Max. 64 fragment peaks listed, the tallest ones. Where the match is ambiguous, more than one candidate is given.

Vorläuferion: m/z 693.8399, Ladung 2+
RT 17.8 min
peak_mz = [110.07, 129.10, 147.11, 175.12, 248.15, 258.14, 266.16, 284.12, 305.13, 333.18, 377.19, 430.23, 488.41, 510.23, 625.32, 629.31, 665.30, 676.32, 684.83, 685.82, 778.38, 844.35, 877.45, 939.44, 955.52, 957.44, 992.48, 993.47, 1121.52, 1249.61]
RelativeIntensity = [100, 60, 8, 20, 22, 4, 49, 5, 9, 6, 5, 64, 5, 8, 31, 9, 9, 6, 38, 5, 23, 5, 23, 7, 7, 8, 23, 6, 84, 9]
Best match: HKEDVLFNNDR
Est. probability: 0.99
Not ruled out: -
Molecular formula: C59H91N19O20
Calculated monoisotopic mass: 1385.6688 Da
Error: -2.5 ppm
Intensity explained: 77%
Bonds covered: 7 of 10
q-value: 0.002
Protein match: non-specific serine/threonine protein kinase (PSYICH_LOCUS4557, A0A9P0CR31)
Protein's organism: Psylliodes chrysocephalus
Precursor neutral mass: 1385.665 Da
Residues the ladder does not order: F7-D10
Labelled peaks: 110.07 = immonium H; 175.12 = y(1); 248.15 = b(2)-H2O; 266.16 = b(2); 377.19 = b(3)-H2O; 430.23 = y(7)-H2O^2; 510.23 = b(4); 625.32 = y(10)^2; 665.30 = y(5); 684.83 = parent-H2O^2; 778.38 = y(6); 877.45 = y(7); 992.48 = y(8); 1121.52 = y(9); 1249.61 = y(10)

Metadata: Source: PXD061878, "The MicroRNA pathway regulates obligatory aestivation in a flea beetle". The sample was taken from Psylliodes chrysocephalus. Sample details: material: whole body, adult females (pool of 4). The protease here was trypsin. MS instrument: Q Exactive | fragmentation: HCD.